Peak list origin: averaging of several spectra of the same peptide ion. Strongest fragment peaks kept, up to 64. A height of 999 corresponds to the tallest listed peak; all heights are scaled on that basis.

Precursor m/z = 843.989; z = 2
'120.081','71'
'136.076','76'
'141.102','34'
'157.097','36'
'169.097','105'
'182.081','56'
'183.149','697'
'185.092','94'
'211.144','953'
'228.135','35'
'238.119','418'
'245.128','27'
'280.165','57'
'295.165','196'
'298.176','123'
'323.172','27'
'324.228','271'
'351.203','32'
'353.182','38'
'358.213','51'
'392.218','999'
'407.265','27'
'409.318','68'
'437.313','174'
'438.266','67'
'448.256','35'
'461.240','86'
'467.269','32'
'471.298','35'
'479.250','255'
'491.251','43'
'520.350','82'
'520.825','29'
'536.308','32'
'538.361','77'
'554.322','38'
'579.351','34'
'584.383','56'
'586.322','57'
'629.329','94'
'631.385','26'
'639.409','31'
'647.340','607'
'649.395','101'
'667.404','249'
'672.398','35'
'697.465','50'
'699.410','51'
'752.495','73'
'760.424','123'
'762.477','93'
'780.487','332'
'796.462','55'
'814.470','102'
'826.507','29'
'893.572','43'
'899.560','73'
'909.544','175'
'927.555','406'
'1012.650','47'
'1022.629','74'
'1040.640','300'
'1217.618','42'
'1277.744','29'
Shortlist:
  PLLLTELFLPASPLY, probability 99%
Molecular formula: C84H131N15O21; Stretches of unproven order: P1-L2, P10-A11
Fragment matches:
'120.081','71' [imm. F]
'136.076','76' [imm. Y]
'141.102','34' [internal PA-CO]
'157.097','36' [internal SP-CO]
'169.097','105' [internal PA]
'182.081','56' [y1]
'183.149','697' [a2]
'185.092','94' [internal SP]
'211.144','953' [b2]
'228.135','35' [unassigned]
'238.119','418' [unassigned]
'245.128','27' [unassigned]
'280.165','57' [internal SPL-H2O]
'295.165','196' [y2]
'298.176','123' [internal SPL]
'323.172','27' [unassigned]
'324.228','271' [b3]
'351.203','32' [unassigned]
'353.182','38' [internal PASP]
'358.213','51' [internal FLP]
'392.218','999' [y3]
'407.265','27' [unassigned]
'409.318','68' [a4]
'437.313','174' [b4]
'438.266','67' [unassigned]
'448.256','35' [unassigned]
'461.240','86' [y4-H2O]
'467.269','32' [unassigned]
'471.298','35' [internal LFLP]
'479.250','255' [y4]
'491.251','43' [internal TELF]
'520.350','82' [b5-H2O]
'520.825','29' [unassigned]
'536.308','32' [unassigned]
'538.361','77' [b5]
'554.322','38' [unassigned]
'579.351','34' [unassigned]
'584.383','56' [unassigned]
'586.322','57' [unassigned]
'629.329','94' [y6-H2O]
'631.385','26' [unassigned]
'639.409','31' [a6]
'647.340','607' [y6]
'649.395','101' [b6-H2O]
'667.404','249' [b6]
'672.398','35' [unassigned]
'697.465','50' [unassigned]
'699.410','51' [unassigned]
'752.495','73' [a7]
'760.424','123' [y7]
'762.477','93' [b7-H2O]
'780.487','332' [b7]
'796.462','55' [unassigned]
'814.470','102' [unassigned]
'826.507','29' [unassigned]
'893.572','43' [unassigned]
'899.560','73' [a8]
'909.544','175' [b8-H2O]
'927.555','406' [b8]
'1012.650','47' [a9]
'1022.629','74' [b9-H2O]
'1040.640','300' [b9]
'1217.618','42' [unassigned]
'1277.744','29' [b12-H2O]

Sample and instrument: The specimen is from Escherichia coli. The fragmentation method was HCD.